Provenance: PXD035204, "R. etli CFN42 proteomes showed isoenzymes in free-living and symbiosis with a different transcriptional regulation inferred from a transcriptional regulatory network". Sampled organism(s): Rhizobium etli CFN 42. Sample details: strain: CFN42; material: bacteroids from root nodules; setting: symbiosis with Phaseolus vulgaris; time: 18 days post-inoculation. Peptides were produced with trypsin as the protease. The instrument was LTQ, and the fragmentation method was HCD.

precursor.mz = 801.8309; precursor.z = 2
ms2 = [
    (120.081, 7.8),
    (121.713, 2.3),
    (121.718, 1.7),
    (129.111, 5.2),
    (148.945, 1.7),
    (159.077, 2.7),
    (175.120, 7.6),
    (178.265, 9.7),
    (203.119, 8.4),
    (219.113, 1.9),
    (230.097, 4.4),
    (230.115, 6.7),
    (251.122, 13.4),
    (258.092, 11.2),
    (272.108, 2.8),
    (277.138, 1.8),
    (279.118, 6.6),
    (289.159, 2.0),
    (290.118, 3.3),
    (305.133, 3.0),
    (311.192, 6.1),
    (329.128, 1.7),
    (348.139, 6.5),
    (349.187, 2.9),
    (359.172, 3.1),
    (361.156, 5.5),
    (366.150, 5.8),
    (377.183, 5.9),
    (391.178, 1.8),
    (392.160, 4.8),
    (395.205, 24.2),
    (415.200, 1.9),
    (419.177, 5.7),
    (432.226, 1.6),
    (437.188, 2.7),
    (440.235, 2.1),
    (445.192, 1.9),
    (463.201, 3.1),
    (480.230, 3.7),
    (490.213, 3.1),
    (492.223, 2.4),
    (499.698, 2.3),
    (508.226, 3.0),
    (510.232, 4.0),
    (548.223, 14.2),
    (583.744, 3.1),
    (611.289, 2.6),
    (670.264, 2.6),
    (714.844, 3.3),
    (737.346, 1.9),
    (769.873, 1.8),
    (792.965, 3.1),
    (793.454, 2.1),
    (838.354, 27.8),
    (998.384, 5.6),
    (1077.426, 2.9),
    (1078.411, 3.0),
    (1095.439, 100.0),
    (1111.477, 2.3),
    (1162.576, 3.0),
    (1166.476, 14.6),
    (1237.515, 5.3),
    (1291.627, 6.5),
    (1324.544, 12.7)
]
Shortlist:
#1 FMSAAPC(cam)PAC(cam)N(deam)GYR, probability 99%
Calculated monoisotopic mass: 1601.6425 Da | Error: +3.0 ppm | Share of listed intensity explained: 76% | From protein: UvrABC system protein A (uvrA, Q2K8E5) | Protein positions: 420-433 | Taxon: Rhizobium etli | Neutral mass: 1601.647 Da | Stretches of unproven order: F1-M2, P8-A9, G12-Y13
Peak identities: 120.08 (imm(F)), 159.08 (int SA), 175.12 (y1), 230.10 (int PC(cam)-CO), 230.12 (int SAA), 251.12 (a2), 258.09 (int PC(cam)), 272.11 (int MSA-H2O), 279.12 (b2), 290.12 (int MSA), 329.13 (int APC(cam)), 348.14 (b3-H2O), 361.16 (int MSAA), 366.15 (b3), 395.21 (y3), 419.18 (b4-H2O), 437.19 (b4), 480.23 (a5), 490.21 (b5-H2O), 492.22 (y4-H2O), 499.70 (y8++), 508.23 (b5), 510.23 (y4), 548.22 (y9++), 583.74 (y10++), 670.26 (y5), 838.35 (y7), 998.38 (y8), 1078.41 (y9-NH3), 1095.44 (y9), 1166.48 (y10), 1237.52 (y11), 1324.54 (y12)